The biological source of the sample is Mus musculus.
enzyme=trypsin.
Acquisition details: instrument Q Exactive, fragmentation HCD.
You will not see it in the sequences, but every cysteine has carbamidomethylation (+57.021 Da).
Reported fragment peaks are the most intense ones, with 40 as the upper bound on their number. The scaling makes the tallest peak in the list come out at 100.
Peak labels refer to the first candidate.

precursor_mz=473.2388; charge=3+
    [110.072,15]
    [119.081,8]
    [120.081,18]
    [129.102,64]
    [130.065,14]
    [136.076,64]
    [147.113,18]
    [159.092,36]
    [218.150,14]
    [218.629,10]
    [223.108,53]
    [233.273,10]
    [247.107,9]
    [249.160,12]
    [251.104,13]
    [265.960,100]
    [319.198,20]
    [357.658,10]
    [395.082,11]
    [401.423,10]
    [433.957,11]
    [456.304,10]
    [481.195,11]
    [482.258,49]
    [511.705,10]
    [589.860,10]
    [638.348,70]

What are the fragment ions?
147.113 [y1] | 218.150 [y2] | 319.198 [y3] | 482.258 [y4] | 638.348 [y6] | 251.104 [b2] | 481.195 [b4] | 129.102 [y1-H2O] | 223.108 [a2] | 136.076 [Y immonium] | 159.092 [W immonium]

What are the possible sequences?
SYETWIGVYTAK (confident, 99%)

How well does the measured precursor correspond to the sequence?
The calculated m/z comes out at 473.2381, for an error of +1.4 ppm.